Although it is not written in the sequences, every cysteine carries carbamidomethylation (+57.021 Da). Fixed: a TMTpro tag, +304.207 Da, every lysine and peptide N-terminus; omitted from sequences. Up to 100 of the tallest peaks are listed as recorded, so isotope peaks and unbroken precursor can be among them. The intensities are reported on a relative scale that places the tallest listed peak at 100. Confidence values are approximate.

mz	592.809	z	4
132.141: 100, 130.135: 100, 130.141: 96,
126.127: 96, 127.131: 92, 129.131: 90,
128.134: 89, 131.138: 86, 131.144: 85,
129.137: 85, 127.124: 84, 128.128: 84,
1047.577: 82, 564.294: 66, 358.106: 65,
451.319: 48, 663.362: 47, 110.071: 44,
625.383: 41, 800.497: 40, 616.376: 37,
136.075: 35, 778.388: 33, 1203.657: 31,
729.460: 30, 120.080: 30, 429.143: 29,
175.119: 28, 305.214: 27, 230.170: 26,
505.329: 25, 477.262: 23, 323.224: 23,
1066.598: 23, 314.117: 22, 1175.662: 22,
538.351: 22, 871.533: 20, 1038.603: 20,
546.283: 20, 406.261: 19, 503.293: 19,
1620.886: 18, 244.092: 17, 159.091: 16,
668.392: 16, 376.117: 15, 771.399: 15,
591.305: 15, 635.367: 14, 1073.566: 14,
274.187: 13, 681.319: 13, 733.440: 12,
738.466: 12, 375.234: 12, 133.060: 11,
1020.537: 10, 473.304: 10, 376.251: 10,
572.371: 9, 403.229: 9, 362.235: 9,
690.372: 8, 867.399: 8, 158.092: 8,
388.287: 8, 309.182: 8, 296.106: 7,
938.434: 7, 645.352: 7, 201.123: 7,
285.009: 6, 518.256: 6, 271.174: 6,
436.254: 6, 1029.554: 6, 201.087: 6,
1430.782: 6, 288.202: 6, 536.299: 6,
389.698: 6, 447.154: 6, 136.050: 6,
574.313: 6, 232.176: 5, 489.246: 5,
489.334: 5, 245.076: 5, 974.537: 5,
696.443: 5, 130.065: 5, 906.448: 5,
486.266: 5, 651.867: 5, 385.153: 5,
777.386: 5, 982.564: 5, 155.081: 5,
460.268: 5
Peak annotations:
imm. H	110.071
imm. F	120.080
reporter	126.127
reporter	127.124
reporter	127.131
reporter	128.128
reporter	128.134
reporter	129.131
reporter	129.137
reporter	130.135
reporter	130.141
reporter	131.138
reporter	131.144
reporter	132.141
imm. Y	136.075
y1-NH3	158.092
imm. W	159.091
y1	175.119
y2	274.187
tag ion	305.214
y3	403.229
b5^2	460.268
y4	518.256
b8^2	651.867
y5	681.319
y6	867.399
y7	938.434
a6	1038.603
b6	1066.598
a7	1175.662
b7	1203.657
b9	1430.782
Proposed peptide: YRPPTFHVQAWYDEVR, 99%
Modifications: only the fixed ones; Chemical formula: C105[13C]7H159N27[15N]2O28; Intensity explained: 56%; Bonds covered: 11 of 15; From protein: Cysteine-rich secretory protein LCCL domain-containing 1 (Crispld1, Q8CGD2); Protein positions: 127-142

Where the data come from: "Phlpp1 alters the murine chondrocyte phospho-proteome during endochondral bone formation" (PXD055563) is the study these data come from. The sample under study is from Mus musculus. Recorded for this sample: material: chondrocytes; extract: total protein (unenriched); fraction: 09. Cleavage enzyme: trypsin. Recorded on Orbitrap Fusion Lumos.